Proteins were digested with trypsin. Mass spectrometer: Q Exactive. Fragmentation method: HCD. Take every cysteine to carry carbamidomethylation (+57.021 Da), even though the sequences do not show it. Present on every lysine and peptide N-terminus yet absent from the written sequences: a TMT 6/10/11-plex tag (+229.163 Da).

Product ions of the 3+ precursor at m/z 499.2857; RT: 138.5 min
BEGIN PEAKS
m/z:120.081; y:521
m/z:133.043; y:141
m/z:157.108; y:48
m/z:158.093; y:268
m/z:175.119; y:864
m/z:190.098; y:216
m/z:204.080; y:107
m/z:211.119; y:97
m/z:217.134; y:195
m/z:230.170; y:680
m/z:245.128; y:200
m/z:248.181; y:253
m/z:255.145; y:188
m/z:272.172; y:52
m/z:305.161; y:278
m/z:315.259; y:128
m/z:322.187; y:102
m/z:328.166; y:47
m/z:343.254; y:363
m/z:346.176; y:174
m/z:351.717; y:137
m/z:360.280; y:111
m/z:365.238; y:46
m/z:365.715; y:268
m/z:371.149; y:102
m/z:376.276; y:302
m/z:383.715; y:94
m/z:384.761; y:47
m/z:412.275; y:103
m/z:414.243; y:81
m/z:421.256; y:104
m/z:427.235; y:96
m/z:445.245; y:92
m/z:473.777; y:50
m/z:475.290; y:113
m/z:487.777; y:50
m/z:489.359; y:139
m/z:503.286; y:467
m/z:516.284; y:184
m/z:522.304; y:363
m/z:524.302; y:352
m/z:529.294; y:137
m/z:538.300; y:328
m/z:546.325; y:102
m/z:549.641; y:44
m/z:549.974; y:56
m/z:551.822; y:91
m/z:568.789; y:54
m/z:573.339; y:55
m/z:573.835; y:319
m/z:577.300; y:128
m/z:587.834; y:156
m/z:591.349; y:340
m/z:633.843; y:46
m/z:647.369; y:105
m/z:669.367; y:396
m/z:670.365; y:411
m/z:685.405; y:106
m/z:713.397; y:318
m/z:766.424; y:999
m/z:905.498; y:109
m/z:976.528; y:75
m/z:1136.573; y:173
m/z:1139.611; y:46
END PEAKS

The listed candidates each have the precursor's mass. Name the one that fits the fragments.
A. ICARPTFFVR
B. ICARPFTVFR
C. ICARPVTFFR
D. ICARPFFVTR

ICARPFTVFR, labeled B.

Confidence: almost certain, 99%
Fragment matches: immonium F at 120.081, immonium C(cam) at 133.043, y1-H2O at 157.108, y1-NH3 at 158.093, y1 at 175.119, int PF-CO at 217.134, tag ion at 230.170, int PF at 245.128, y2-NH3 at 305.161, a1 at 315.259, y2 at 322.187, int PFT-H2O at 328.166, b1 at 343.254, int PFT at 346.176, b4 2+ at 365.715, y6 2+ at 383.715, b5 2+ at 414.243, y3 at 421.256, int PFTV at 445.245, a2 at 475.290, b6 2+ at 487.777, b2 at 503.286, y4 at 522.304, b7-H2O 2+ at 529.294, b7 2+ at 538.300, a3 at 546.325, y9-NH3 2+ at 568.789, y9 2+ at 577.300, b8 2+ at 587.834, y5 at 669.367, b4-NH3 at 713.397, y6 at 766.424, y7-NH3 at 905.498, y8-NH3 at 976.528, y9-NH3 at 1136.573